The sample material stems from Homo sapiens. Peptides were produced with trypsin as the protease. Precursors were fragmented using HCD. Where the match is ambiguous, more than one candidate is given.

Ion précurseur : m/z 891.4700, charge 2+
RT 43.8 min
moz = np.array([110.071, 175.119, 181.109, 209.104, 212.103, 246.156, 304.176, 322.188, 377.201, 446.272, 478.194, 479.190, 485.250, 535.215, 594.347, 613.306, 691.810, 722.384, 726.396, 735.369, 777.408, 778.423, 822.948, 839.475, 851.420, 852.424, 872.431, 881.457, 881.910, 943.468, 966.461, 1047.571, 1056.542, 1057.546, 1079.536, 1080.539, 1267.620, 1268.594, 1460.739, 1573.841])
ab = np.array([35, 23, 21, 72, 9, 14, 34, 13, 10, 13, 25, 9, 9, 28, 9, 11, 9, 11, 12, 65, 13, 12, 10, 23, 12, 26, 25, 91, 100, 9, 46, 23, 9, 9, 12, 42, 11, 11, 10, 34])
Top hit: HALYQLLAHPNFTEK (99%)
PTMs: none
Formula: C83H124N22O22
Cleavages seen: 10 of 14
From protein: Transformation/transcription domain-associated protein (TRRAP, Q9Y4A5)
Position in protein: 982-996
Order not fixed by the main ion series: P10-F12, T13-K15
Identified fragments: 110.07 [immonium H], 181.11 [a2], 209.10 [b2], 212.10 [internal PN], 304.18 [b3-H2O], 322.19 [b3], 377.20 [y3], 485.25 [b4], 613.31 [b5], 726.40 [b6], 735.37 [y6], 778.42 [y13-H2O++], 822.95 [y14++], 839.48 [b7], 872.43 [y7], 943.47 [y8], 1047.57 [b9], 1056.54 [y9], 1057.55 [y9 M+1], 1460.74 [y12], 1573.84 [y13]